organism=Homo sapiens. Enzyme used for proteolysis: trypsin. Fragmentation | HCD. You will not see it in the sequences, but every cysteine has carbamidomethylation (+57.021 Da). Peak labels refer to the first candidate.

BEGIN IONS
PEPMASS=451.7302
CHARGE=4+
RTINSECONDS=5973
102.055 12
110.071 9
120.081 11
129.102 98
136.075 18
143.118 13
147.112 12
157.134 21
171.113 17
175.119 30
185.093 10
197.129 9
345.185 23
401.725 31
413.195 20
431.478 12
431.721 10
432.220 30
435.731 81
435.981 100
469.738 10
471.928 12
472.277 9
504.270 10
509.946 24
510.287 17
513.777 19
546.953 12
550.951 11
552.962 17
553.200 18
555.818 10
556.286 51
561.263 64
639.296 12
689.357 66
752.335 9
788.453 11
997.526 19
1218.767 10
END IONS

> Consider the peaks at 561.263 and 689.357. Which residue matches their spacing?
The residue mass of lysine (K) is 128.095, which matches the gap of 128.094.

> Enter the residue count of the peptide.
Residues: 14.

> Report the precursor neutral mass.
Take the m/z, subtract 1.00728, multiply what remains by 4, and you get 1802.892 Da.

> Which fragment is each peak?
175.12 = y1 +R, 432.22 = y3 +QE, 561.26 = y4 +E, 689.36 = y5 +K, 345.19 = y5^2, 401.73 = y6^2 +L, 471.93 = y11^3, 509.95 = y12^3 +N, 552.96 = y13^3 +E, 435.73 = prec-CH4SO^4, 102.06 = immonium E, 435.98 = prec-CH4SO^4 iso1

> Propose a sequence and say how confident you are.
M[Oxidation]ENDRVQLLKEQER
Conf.: firm